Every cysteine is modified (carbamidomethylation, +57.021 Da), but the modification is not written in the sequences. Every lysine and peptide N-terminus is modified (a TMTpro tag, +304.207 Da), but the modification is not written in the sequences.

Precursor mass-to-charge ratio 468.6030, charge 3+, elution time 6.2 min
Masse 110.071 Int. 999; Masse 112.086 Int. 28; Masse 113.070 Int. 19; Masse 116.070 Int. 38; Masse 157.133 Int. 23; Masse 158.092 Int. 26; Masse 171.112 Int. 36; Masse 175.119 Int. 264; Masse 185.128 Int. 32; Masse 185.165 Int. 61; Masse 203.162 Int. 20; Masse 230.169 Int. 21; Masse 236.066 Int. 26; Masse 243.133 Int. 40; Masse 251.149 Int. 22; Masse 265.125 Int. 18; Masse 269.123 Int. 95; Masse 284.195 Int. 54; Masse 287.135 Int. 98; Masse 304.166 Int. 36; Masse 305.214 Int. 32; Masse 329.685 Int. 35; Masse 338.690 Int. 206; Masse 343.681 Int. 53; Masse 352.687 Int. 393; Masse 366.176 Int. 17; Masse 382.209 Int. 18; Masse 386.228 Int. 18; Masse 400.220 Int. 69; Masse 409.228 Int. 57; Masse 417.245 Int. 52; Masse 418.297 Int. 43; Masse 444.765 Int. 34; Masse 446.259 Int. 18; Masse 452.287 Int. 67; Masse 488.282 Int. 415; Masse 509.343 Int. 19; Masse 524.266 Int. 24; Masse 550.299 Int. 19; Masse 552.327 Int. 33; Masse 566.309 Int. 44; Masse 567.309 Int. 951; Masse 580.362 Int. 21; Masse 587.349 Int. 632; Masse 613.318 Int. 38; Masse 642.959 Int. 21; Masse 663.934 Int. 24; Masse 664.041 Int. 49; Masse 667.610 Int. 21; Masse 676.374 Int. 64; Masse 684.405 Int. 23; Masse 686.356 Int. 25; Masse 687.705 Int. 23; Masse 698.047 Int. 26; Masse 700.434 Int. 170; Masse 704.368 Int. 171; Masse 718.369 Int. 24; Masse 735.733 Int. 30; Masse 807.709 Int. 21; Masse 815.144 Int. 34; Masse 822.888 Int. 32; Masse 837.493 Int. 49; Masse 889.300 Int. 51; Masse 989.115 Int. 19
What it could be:
- FDHLVAIER: secure
Modifications: only the fixed ones; Formula: C58[13C]7H103N15[15N]2O17; Calculated monoisotopic mass: 1402.7893 Da; Intensity explained: 79%; Cleavages seen: 7 of 8; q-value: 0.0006; Organism: Homo sapiens
What each peak is: 110.071 (immonium H); 112.086 (immonium R-NH3); 157.133 (AI-CO internal); 158.092 (y1-NH3); 171.112 (VA internal); 175.119 (y1); 185.128 (AI internal); 243.133 (IE internal); 251.149 (HL internal); 284.195 (LVA internal); 287.135 (y2-NH3); 305.214 (whole tag); 343.681 (b3-H2O²⁺); 352.687 (b3²⁺); 366.176 (DHL internal); 400.220 (y3-NH3); 409.228 (b4²⁺); 417.245 (y3); 452.287 (b1); 488.282 (y4); 567.309 (b2); 587.349 (y5); 676.374 (a3); 686.356 (b3-H2O); 700.434 (y6); 704.368 (b3); 837.493 (y7)

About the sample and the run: Sample organism: Homo sapiens. The protease used was trypsin. Which instrument and fragmentation? Orbitrap Astral and HCD.